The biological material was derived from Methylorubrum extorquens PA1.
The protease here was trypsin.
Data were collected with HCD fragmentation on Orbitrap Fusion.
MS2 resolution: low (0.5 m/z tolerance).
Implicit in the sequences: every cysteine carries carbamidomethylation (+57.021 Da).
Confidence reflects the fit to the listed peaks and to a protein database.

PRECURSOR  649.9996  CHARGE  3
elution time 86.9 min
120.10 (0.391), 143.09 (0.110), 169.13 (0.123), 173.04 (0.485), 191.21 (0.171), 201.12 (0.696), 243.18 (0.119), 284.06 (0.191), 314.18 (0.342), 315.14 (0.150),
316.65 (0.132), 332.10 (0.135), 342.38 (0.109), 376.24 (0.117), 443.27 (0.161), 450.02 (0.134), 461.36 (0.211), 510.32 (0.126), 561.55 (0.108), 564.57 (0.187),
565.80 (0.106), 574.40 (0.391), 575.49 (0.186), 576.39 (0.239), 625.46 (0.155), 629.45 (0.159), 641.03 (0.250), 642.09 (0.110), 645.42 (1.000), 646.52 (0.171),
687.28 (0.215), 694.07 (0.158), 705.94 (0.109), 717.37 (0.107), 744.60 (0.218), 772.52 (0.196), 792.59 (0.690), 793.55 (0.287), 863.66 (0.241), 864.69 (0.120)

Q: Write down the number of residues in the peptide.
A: Peptide length = 19 residues.

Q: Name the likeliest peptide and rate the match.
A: AELFDPAVGNAAFALEQGK (99%)

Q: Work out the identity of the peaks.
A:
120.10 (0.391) [imm F], 143.09 (0.110) [?], 169.13 (0.123) [?], 173.04 (0.485) [a2], 191.21 (0.171) [?], 201.12 (0.696) [b2], 243.18 (0.119) [?], 284.06 (0.191) [?], 314.18 (0.342) [b3], 315.14 (0.150) [?],
316.65 (0.132) [?], 332.10 (0.135) [y3], 342.38 (0.109) [?], 376.24 (0.117) [?], 443.27 (0.161) [b4-H2O or y4-H2O], 450.02 (0.134) [?], 461.36 (0.211) [y4 or b4], 510.32 (0.126) [?], 561.55 (0.108) [?], 564.57 (0.187) [?],
565.80 (0.106) [?], 574.40 (0.391) [y5], 575.49 (0.186) [y5 13C], 576.39 (0.239) [b5], 625.46 (0.155) [?], 629.45 (0.159) [?], 641.03 (0.250) [?], 642.09 (0.110) [?], 645.42 (1.000) [y6], 646.52 (0.171) [y6 13C],
687.28 (0.215) [y14²⁺], 694.07 (0.158) [?], 705.94 (0.109) [?], 717.37 (0.107) [?], 744.60 (0.218) [?], 772.52 (0.196) [?], 792.59 (0.690) [y7], 793.55 (0.287) [y7 13C], 863.66 (0.241) [y8], 864.69 (0.120) [y8 13C]

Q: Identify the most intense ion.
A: At m/z 645.42: y6, corresponding to the last 6 residues (ALEQGK), charge 1+.

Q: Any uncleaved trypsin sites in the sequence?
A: No, none.